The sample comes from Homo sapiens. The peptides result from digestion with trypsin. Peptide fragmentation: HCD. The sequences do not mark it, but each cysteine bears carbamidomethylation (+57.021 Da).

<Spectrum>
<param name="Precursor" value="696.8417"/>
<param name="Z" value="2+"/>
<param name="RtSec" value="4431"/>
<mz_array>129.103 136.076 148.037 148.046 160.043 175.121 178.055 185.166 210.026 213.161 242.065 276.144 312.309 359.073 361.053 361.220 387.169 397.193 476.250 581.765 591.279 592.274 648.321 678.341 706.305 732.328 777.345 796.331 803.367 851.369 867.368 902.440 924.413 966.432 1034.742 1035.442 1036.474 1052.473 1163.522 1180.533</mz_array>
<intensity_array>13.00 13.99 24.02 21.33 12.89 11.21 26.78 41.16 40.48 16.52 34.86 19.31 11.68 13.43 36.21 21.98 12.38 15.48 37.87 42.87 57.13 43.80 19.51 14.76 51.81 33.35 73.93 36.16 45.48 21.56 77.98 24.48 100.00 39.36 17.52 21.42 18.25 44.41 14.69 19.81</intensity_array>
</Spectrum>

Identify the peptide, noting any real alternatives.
{"VLQQFADN(+0.98)DVSR": "99%"}

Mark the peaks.
175.121 y1+ +R | 361.220 y3+ +VS | 476.250 y4+ +D | 591.279 y5+ +N(+0.98) | 706.305 y6+ +D | 777.345 y7+ +A | 924.413 y8+ +F | 1052.473 y9+ +Q | 1180.533 y10+ +Q | 213.161 b2+ +VL | 1035.442 y9-NH3+ | 581.765 y10-H2O++ | 185.166 a2+

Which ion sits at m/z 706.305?
Peak at m/z 706.305, assigned y6+: the last 6 residues (DNDVSR), charge 1+.